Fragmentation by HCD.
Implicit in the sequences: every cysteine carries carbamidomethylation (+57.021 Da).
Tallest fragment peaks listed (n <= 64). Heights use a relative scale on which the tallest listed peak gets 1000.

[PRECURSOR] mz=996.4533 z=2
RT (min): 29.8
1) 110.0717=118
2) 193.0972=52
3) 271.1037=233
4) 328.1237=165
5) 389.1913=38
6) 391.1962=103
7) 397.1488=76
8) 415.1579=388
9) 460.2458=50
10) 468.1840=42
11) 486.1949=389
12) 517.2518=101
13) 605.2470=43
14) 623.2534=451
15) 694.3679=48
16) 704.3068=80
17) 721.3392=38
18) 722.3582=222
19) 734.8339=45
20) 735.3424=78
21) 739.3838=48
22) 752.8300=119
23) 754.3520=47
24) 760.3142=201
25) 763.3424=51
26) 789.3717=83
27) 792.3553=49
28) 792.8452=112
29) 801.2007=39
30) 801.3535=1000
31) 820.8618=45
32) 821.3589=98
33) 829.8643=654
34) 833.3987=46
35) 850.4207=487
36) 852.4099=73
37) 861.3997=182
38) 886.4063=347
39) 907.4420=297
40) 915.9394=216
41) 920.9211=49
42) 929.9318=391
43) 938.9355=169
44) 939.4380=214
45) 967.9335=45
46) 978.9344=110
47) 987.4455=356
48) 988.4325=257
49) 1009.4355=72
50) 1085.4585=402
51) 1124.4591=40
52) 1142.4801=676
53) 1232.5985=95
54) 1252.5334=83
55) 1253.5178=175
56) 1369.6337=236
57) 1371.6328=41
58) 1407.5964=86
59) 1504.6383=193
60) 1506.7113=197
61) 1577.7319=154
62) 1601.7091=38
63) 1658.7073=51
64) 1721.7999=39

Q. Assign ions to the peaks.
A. 271.1037 -> y2+ +HD; 328.1237 -> y3+ +G; 415.1579 -> y4+ +S; 486.1949 -> y5+ +A; 623.2534 -> y6+ +H; 760.3142 -> y7+ +H; 1085.4585 -> y10+ +PPM; 1142.4801 -> y11+ +G; 1407.5964 -> y13+ +HQ; 704.3068 -> y13++; 1504.6383 -> y14+ +P; 752.8300 -> y14++; 1601.7091 -> y15+ +P; 801.3535 -> y15++; 1658.7073 -> y16+ +G; 829.8643 -> y16++; 886.4063 -> y17++ +L; 967.9335 -> y18++ +Y; 391.1962 -> b4+; 722.3582 -> b7+ +PPH; 850.4207 -> b8+ +Q; 907.4420 -> b9+ +G; 1232.5985 -> b12+ +PPM; 1369.6337 -> b13+ +H; 1506.7113 -> b14+ +H; 1577.7319 -> b15+ +A; 789.3717 -> b15++; 1721.7999 -> b17+ +SG; 861.3997 -> b17++; 929.9318 -> b18++ +H; 397.1488 -> y4-H2O+; 468.1840 -> y5-H2O+; 605.2470 -> y6-H2O+; 1124.4591 -> y11-H2O+; 1252.5334 -> y12-H2O+; 1253.5178 -> y12-NH3+; 792.3553 -> y15-H2O++; 792.8452 -> y15-NH3++; 820.8618 -> y16-H2O++; 821.3589 -> y16-NH3++; 833.3987 -> b8-NH3+; 920.9211 -> b18-H2O++; 193.0972 -> a2+; 694.3679 -> a7+; 987.4455 -> p-H2O++; 389.1913 -> internal-GPPH; 517.2518 -> internal-PPHQG; 110.0717 -> imm H

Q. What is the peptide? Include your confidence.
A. {"GYLGPPHQGPPMHHASGHD": "firm"}

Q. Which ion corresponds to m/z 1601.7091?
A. m/z 1601.7091 corresponds to y15+, i.e. the last 15 residues (PPHQGPPMHHASGHD), charge 1+.

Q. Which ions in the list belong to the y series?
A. y2, y3, y4, y5, y6, y7, y10, y11, y13, y14, y15, y16, y17 and y18.

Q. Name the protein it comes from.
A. Cleavage stimulation factor subunit 2 tau variant (CSTF2T, Q9H0L4), residues 353 to 371.